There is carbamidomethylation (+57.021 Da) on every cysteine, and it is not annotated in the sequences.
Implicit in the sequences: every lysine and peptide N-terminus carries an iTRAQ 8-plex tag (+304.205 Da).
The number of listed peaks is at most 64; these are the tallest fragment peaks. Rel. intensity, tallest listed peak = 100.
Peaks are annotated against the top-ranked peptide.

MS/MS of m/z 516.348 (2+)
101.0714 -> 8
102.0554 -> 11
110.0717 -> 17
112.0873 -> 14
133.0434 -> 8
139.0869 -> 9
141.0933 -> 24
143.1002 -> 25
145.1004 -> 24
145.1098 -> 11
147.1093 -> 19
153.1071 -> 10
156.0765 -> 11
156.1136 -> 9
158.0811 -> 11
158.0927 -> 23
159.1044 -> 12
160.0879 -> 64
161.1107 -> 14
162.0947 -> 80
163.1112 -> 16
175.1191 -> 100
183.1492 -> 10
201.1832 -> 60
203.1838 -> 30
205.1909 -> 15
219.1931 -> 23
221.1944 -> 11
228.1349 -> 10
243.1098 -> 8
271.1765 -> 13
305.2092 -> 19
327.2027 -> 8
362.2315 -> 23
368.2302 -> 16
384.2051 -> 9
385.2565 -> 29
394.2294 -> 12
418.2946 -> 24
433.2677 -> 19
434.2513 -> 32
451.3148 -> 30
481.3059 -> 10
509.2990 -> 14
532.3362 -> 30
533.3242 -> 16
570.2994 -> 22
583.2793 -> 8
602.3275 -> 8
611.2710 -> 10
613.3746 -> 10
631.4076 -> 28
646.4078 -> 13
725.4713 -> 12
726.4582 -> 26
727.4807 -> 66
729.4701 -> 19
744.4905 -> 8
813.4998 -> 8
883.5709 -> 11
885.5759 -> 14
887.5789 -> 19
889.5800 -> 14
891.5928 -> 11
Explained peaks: y1 (175.1191) | b1 (362.2315) | b2 (433.2677) | b3 (532.3362) | b4 (631.4076) | b5 (744.4905) | y1-NH3 (158.0927) | y2-NH3 (271.1765) | immonium R-NH3 (112.0873) | cleaved tag (305.2092)
Likeliest peptide: GAVVILR (confidence 98%)
Explained intensity: 21%; Bond coverage: 6 of 6

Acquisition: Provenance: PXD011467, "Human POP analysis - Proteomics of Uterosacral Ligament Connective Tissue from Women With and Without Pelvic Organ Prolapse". Material from Homo sapiens was analysed. Experimental condition: material: uterosacral ligament connective tissue. The peptides result from digestion with trypsin. Which instrument? Q Exactive.